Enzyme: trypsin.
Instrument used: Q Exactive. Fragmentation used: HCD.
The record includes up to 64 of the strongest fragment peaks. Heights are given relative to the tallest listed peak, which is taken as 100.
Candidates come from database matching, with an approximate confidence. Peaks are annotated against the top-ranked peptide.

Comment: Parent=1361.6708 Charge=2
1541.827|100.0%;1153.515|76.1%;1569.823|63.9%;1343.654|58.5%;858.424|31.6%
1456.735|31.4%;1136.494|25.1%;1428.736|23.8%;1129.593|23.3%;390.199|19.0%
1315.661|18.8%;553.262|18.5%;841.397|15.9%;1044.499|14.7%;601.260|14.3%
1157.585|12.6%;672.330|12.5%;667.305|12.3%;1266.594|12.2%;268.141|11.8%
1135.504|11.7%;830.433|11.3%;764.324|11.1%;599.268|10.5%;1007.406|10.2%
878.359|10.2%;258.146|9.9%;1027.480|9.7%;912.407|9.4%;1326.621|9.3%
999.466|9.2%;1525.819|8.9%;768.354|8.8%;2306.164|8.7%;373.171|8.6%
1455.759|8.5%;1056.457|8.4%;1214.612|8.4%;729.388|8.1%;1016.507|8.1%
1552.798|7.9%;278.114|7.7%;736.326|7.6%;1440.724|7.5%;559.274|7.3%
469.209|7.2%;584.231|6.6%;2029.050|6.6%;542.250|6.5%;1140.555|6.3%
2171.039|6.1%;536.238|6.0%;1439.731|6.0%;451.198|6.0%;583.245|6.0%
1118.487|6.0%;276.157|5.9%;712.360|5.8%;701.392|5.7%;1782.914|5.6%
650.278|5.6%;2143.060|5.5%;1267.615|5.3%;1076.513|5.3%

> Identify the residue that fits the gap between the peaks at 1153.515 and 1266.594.
Gap 113.079: leucine or isoleucine (L/I), residue mass 113.084.

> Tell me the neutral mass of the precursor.
2721.327 Da. Working: subtract the proton mass 1.00728 from the m/z, then multiply by 2.

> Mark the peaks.
y2+ at 276.157 | y3+ at 390.199 | y4+ at 553.262 | y5+ at 667.305 | y6+ at 768.354 | y8+ at 912.407 | y10+ at 1056.457 | y11+ at 1153.515 | y12+ at 1266.594 | b2+ at 268.141 | b5+ at 559.274 | b7+ at 729.388 | b8+ at 858.424 | b9+ at 1044.499 | b10+ at 1157.585 | b11+ at 1214.612 | b12+ at 1343.654 | b12++ at 672.330 | b13+ at 1456.735 | b14+ at 1569.823 | y2-H2O+ at 258.146 | y3-NH3+ at 373.171 | y4-NH3+ at 536.238 | y5-NH3+ at 650.278 | y11-H2O+ at 1135.504 | y11-NH3+ at 1136.494 | b5-NH3+ at 542.250 | b6-NH3+ at 599.268 | b7-NH3+ at 712.360 | b8-NH3+ at 841.397 | b9-NH3+ at 1027.480 | b10-NH3+ at 1140.555 | b12-NH3+ at 1326.621 | b14-NH3+ at 1552.798 | a8+ at 830.433 | a9+ at 1016.507 | a10+ at 1129.593 | a12+ at 1315.661 | a13+ at 1428.736 | a14+ at 1541.827 | internal NY at 278.114

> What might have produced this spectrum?
#1 [-17.0265]-QRPGHGLEWIGEILPGSGSTNYNEK: 99%

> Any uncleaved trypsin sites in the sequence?
No, none.

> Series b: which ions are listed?
b2, b5, b7, b8, b9, b10, b11, b12, b13 and b14.

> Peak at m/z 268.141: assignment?
m/z 268.141: b2+, the first 2 residues (QR), charge 1+.

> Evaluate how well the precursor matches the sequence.
m/z (calc) = 1361.6646; error = +4.5 ppm.